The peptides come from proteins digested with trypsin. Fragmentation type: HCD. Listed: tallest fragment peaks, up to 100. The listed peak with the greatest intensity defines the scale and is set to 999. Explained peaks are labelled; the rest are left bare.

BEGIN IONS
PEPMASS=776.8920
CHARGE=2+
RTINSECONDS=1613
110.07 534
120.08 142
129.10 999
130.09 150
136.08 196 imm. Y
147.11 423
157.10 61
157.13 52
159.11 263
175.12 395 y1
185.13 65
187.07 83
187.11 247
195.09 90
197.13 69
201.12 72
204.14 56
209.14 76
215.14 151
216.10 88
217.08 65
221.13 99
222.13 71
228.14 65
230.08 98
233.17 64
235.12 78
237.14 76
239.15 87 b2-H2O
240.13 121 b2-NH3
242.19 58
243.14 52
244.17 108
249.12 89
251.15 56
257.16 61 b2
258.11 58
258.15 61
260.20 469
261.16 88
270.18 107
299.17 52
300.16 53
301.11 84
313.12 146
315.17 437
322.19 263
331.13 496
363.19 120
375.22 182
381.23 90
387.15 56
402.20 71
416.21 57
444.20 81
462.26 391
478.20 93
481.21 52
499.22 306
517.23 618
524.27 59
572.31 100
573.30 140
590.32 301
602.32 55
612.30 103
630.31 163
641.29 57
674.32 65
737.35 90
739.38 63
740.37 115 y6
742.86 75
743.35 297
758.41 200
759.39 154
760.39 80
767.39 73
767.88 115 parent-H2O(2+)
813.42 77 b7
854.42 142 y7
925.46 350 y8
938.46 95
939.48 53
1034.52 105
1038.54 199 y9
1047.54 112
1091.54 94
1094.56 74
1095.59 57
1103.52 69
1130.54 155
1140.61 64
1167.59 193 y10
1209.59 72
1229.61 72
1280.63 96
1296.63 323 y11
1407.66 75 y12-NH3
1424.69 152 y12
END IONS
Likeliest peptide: KQEEIANSMYLAR
Conf.: 99%
Mods: none
Monoisotopic mass: 1551.7715 Da
Precursor error: -1.3 ppm
Matched intensity: 18%
Bonds covered: 8 of 12
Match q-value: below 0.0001
Precursor neutral mass: 1551.769 Da